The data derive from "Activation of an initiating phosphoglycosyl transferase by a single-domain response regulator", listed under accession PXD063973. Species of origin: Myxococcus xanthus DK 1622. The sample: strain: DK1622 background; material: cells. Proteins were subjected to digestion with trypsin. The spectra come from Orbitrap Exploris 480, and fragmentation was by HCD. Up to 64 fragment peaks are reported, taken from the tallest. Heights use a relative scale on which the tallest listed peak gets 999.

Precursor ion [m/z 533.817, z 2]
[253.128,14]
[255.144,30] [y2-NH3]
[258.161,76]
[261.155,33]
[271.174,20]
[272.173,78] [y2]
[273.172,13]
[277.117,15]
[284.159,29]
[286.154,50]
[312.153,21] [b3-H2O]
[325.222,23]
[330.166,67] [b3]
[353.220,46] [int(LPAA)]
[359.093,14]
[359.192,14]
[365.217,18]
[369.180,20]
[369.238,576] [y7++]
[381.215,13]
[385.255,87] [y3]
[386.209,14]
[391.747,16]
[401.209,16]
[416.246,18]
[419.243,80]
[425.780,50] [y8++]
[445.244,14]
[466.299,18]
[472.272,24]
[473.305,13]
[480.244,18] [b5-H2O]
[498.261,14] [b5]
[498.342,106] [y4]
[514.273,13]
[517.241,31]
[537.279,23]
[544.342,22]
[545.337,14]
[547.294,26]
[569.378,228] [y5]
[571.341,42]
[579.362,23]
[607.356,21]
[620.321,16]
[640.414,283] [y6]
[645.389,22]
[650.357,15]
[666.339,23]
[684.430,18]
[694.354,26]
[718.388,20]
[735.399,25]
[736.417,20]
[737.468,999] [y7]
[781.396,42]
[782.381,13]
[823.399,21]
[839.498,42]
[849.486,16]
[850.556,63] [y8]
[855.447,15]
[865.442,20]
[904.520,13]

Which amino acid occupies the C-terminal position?
Arginine, written R.

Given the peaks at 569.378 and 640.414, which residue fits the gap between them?
The separation is 71.036, consistent with alanine (A) at residue mass 71.037.

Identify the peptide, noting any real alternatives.
* TDLPAALLPR | secure, 99%

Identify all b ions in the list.
b3 and b5.